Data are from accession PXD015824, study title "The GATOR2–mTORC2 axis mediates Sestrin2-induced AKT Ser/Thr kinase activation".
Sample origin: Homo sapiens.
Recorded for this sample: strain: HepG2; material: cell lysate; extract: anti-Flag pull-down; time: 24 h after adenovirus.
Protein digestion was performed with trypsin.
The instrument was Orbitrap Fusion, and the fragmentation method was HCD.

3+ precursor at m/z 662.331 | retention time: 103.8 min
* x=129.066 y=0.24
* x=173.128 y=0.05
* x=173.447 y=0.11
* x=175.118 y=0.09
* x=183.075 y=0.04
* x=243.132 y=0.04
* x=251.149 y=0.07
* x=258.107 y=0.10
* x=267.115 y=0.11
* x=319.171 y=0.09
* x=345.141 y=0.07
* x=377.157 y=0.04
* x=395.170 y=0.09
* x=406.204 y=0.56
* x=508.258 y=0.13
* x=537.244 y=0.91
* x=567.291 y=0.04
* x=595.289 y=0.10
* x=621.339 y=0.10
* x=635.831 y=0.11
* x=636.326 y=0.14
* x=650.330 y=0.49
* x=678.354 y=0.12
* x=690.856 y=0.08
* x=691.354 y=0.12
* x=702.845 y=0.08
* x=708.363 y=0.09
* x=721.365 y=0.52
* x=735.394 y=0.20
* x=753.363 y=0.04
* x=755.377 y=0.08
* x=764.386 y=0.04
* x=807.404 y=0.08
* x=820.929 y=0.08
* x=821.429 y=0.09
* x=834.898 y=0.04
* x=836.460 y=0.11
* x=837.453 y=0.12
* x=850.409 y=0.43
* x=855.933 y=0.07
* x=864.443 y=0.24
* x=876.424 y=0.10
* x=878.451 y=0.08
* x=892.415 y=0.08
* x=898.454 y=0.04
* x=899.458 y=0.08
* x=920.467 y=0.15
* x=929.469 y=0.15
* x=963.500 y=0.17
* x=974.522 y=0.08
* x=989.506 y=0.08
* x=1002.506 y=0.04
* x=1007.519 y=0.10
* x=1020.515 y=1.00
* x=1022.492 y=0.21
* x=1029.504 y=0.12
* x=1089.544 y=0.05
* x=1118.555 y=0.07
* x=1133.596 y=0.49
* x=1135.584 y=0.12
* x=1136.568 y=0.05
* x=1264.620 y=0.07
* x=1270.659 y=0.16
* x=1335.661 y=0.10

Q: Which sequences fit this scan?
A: GAESLEQHLGLEALMSSGR
Confidence: 99%

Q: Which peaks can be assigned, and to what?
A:
129.066,b2
175.118,y1
243.132,int(LE)
251.149,int(HL)
258.107,b3
319.171,y3
345.141,b4
377.157,int(EQH-H2O)
395.170,int(EQH)
406.204,y4
537.244,y5
635.831,y12++
650.330,y6
690.856,y13-H2O++
691.354,y13-NH3++
721.365,y7
755.377,y14-H2O++
764.386,y14++
820.929,y15++
821.429,y15++ M+1
850.409,y8
855.933,y16-NH3++
864.443,y16++
963.500,y9
1002.506,y10-H2O
1020.515,y10
1022.492,b10
1118.555,b11-NH3
1133.596,y11
1135.584,b11
1264.620,b12
1270.659,y12
1335.661,b13